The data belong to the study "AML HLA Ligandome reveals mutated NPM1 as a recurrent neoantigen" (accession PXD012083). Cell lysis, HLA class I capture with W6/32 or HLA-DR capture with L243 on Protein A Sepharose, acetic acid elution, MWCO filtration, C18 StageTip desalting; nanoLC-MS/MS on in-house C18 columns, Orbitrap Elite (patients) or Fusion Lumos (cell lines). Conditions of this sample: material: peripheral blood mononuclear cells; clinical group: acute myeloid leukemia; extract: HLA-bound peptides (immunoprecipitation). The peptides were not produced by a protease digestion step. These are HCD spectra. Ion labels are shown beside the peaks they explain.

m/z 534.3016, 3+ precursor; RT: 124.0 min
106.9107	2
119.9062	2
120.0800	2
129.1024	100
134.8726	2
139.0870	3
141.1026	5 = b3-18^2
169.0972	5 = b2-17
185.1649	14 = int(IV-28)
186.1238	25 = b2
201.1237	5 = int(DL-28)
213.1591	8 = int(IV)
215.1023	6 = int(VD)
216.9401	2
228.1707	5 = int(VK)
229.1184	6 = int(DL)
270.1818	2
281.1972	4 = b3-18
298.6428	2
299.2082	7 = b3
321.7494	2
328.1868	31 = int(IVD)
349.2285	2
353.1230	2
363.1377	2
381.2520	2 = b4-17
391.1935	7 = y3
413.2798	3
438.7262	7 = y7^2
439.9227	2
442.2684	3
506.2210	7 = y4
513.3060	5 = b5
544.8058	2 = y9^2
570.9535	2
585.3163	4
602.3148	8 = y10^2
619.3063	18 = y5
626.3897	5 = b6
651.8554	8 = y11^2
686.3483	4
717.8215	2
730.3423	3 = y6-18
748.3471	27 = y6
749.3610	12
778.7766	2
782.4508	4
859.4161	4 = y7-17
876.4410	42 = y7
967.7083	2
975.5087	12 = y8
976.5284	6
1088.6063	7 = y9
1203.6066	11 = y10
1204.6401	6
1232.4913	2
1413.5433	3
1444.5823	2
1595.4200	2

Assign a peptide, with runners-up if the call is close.
GKIVDLVKELDRDT [confident, 99%]

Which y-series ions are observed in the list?
y3, y4, y5, y6, y7, y8, y9, y10 and y11.

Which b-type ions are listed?
b2, b3, b5 and b6.

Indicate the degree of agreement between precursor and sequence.
A theoretical m/z of 534.3017 puts the error at -0.1 ppm.